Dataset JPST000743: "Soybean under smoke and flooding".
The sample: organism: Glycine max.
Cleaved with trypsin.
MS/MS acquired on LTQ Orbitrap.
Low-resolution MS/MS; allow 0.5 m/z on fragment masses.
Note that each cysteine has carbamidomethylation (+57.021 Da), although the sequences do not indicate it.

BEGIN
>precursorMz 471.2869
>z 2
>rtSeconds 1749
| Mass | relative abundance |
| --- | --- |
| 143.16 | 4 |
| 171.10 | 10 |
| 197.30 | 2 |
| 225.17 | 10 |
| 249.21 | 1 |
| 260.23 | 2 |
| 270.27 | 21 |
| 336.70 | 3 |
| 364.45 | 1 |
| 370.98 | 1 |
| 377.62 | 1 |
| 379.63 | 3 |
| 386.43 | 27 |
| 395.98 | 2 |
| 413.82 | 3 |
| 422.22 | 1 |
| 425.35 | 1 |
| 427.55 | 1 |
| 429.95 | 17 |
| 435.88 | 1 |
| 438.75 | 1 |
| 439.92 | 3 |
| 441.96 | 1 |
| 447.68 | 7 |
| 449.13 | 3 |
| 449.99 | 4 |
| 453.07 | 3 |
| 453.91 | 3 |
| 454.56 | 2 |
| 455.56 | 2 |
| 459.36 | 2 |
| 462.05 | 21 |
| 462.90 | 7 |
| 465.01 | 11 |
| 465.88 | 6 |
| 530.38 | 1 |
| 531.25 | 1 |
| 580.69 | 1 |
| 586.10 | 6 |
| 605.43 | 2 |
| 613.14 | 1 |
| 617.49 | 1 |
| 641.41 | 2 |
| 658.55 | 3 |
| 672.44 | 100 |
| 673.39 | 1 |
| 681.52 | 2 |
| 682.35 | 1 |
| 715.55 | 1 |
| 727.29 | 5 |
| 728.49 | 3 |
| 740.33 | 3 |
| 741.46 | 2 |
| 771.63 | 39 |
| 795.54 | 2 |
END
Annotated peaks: y2 = 260.23, y6 = 672.44, y7 = 771.63, y7++ = 386.43, b2 = 171.10, b3 = 270.27, b8 = 795.54, a2 = 143.16, parent-H2O++ = 462.05, y6 iso1 = 673.39
Peptide call: AVVPESVLK
How sure: probable
Could also be: nothing close
PTMs: none
Chemical formula: C43H76N10O13
Matched intensity: 61%
Bonds covered: 4 of 8
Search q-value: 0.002
Measured neutral mass: 940.559 Da
Order not fixed by the main ion series: A1-V2, P4-V7